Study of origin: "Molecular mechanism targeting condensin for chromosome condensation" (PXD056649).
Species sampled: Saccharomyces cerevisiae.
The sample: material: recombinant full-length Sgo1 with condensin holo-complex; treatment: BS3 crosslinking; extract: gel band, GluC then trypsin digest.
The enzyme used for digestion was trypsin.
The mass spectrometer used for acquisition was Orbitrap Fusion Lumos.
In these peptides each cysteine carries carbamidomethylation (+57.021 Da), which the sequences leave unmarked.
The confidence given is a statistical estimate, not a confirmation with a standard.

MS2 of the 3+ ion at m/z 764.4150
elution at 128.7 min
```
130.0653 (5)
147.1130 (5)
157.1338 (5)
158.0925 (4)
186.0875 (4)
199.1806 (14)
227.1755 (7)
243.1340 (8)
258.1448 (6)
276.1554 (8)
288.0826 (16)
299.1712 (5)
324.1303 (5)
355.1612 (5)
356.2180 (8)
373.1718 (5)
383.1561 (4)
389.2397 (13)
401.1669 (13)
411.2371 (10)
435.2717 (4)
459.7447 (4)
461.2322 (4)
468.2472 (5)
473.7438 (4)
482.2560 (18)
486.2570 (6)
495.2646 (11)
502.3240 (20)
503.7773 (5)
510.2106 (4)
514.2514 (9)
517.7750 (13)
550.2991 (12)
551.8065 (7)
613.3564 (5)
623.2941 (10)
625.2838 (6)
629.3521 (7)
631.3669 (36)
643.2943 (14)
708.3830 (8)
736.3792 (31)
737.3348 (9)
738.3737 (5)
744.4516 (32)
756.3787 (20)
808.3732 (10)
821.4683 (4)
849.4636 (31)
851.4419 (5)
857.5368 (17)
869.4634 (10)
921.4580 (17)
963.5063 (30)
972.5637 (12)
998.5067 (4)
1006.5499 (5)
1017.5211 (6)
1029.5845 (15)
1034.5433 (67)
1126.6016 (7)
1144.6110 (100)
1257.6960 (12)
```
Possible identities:
#1 LIAHDWLNALDGDLIELLEK (confidence 0.99)
Matched intensity: 76% | Taxon: Saccharomyces cerevisiae | Precursor neutral mass: 2290.223 Da | Residues the ladder does not order: A3-H4
Peak annotations: 147.1130 (y1), 158.0925 (internal-NA-CO), 186.0875 (internal-NA), 199.1806 (a2), 227.1755 (b2), 243.1340 (internal-IE), 258.1448 (y2-H2O), 276.1554 (y2), 288.0826 (internal-DGD), 299.1712 (internal-LNA), 324.1303 (internal-AHD), 356.2180 (internal-LIE), 389.2397 (y3), 401.1669 (internal-LDGD), 435.2717 (b4), 473.7438 (b8-NH3²⁺), 482.2560 (b8²⁺), 502.3240 (y4), 510.2106 (internal-AHDW), 517.7750 (b9²⁺), 550.2991 (b5), 613.3564 (y5-H2O), 629.3521 (y11²⁺), 631.3669 (y5), 708.3830 (a6), 736.3792 (b6), 744.4516 (y6), 821.4683 (a7), 849.4636 (b7), 857.5368 (y7), 963.5063 (b8), 972.5637 (y8), 1006.5499 (a9), 1017.5211 (b9-NH3), 1029.5845 (y9), 1034.5433 (b9), 1126.6016 (y10-H2O), 1144.6110 (y10), 1257.6960 (y11)